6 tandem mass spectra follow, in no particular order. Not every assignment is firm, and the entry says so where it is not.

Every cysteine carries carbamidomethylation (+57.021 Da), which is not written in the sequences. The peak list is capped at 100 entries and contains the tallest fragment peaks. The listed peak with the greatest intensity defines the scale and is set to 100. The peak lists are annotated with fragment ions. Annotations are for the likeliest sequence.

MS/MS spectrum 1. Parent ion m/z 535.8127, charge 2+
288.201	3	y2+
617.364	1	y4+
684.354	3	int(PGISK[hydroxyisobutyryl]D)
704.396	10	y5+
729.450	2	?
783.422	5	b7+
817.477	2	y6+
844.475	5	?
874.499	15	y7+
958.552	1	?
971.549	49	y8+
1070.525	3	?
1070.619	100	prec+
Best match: VPGISK[hydroxyisobutyryl]DLR
ID confidence: highly likely, 85%
Other contenders: -
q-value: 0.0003

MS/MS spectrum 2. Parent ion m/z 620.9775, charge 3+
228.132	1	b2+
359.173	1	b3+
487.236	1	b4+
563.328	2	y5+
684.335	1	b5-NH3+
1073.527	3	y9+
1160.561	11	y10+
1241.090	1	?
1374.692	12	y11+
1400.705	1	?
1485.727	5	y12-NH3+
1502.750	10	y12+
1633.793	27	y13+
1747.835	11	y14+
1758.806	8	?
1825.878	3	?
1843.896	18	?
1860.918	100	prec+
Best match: LNMQK[hydroxyisobutyryl]SMQNHAAVFR
ID confidence: highly likely, 90%
Other contenders: -
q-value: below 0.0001

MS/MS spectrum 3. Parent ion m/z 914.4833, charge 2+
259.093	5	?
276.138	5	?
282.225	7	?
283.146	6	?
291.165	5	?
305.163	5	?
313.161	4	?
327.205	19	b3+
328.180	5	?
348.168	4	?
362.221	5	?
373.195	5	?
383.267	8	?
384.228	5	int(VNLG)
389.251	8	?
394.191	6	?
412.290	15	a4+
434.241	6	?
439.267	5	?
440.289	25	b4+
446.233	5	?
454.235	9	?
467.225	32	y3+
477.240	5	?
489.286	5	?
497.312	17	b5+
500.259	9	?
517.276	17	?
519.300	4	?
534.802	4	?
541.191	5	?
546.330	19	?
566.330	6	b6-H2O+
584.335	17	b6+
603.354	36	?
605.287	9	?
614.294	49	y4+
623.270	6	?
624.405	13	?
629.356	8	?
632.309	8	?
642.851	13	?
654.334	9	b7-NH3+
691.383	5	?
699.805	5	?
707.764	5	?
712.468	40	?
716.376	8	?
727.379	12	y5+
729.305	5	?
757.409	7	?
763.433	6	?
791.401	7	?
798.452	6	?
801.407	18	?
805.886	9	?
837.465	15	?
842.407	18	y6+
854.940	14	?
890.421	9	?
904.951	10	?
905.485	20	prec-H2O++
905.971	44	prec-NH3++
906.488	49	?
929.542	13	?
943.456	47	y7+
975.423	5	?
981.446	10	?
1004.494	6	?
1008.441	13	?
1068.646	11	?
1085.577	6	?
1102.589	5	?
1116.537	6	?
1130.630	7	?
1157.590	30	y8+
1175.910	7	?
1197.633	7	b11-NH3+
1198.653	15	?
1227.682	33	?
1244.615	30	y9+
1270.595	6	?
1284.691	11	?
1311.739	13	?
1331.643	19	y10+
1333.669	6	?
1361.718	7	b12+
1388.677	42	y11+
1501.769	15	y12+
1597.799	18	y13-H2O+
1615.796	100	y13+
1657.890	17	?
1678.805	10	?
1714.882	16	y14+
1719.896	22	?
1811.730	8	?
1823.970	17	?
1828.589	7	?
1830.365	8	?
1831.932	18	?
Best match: IVNLGSSK[hydroxyisobutyryl]TDLFYER
ID confidence: highly likely, 90%
Other contenders: -
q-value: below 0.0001

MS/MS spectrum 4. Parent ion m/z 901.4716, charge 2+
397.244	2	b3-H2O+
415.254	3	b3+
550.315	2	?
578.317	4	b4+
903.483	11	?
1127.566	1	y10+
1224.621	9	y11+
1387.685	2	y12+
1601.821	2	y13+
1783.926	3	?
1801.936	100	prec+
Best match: LSK[hydroxyisobutyryl]YPSENLHDAITK
ID confidence: about even, 40%
Other contenders: -

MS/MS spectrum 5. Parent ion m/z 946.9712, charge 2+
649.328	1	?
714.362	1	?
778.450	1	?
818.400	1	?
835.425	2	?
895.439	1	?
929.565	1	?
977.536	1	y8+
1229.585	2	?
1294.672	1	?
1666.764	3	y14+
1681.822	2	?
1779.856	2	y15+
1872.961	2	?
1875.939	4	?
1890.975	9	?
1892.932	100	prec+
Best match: ILACDDLDEAAK[hydroxyisobutyryl]M[Oxidation]VVK
ID confidence: less likely, 25%
Other contenders: ILACDDLDEAAKM[Oxidation]VVK[hydroxyisobutyryl], less likely, 15%
The doubt is over which residue is modified.

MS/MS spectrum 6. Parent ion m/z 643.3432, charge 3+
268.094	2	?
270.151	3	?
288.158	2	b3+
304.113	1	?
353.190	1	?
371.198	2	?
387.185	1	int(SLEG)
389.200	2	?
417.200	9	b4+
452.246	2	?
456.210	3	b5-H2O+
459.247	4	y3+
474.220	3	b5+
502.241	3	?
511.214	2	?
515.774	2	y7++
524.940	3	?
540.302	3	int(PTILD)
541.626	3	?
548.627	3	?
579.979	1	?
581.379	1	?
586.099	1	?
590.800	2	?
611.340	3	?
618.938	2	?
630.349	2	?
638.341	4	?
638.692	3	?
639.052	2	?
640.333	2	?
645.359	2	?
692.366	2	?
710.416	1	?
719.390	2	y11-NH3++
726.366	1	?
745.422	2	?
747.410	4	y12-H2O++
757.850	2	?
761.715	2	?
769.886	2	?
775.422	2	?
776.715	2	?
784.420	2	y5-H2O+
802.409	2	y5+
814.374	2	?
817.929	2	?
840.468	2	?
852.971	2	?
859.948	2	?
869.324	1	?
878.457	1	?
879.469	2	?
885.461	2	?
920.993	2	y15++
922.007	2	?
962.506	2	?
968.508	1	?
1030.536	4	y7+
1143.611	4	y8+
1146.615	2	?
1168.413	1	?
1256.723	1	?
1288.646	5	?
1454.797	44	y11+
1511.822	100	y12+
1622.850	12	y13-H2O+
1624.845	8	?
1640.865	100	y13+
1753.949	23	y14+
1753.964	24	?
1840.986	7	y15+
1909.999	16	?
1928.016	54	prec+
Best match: SSLEGPTILDIEK[hydroxyisobutyryl]FHR
ID confidence: highly likely, 85%
Other contenders: -
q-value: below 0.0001

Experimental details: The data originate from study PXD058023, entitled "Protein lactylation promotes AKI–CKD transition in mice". Organism of origin: Mus musculus. The proteins had been digested by trypsin. These spectra were measured on timsTOF Pro. Fragment peaks have been charge-reduced to 1+ wherever their charge could be determined.